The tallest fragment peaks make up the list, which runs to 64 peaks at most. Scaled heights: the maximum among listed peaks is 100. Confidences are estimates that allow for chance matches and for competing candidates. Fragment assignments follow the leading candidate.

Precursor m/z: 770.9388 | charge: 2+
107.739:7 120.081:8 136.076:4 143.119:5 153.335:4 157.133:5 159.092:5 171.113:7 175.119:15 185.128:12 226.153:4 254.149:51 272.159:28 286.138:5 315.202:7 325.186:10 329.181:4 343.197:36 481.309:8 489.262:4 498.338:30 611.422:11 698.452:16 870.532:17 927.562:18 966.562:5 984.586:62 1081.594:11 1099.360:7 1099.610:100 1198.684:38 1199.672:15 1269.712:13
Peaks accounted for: y1 +R (175.119), y4 +PIL (498.338), y5 +L (611.422), y6 +S (698.452), y8 +TA (870.532), y9 +G (927.562), y10 +G (984.586), y11 +N(deam) (1099.610), y12 +V (1198.684), y13 +A (1269.712), b3 +GTL (272.159), b4 +A (343.197), y4-NH3 (481.309), y10-H2O (966.562), y11-H2O (1081.594), b3-H2O (254.149), b4-H2O (325.186), a4 (315.202), internal AV-CO (143.119), internal LA-CO (157.133), internal AV (171.113), internal LA (185.128), internal AVN(deam) (286.138)
Match: GTLAVN(deam)GGTASLPILR (confidence 0.99)
Modified residues: deamidation on N6
Elemental formula: C67H117N19O22
Calculated mass: 1539.8621 Da
Error: +0.6 ppm
Matched intensity: 89%
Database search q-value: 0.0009
Source protein: Nephrocystin 3-like N-terminal domain-containing protein (ASPBRDRAFT_162737, A0A1L9U5M6)
Protein positions: 8-23
Residues whose order the peaks leave open: G1-L3, T9-A10, P13-L15

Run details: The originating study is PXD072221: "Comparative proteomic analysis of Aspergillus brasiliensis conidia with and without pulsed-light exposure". Sample organism: Aspergillus brasiliensis CBS 101740. Experimental condition: strain: CBS 101740; material: conidia; treatment: pulsed light; dose: 1.24 J/cm2. The protease used was trypsin. Instrument of acquisition: Q Exactive HF.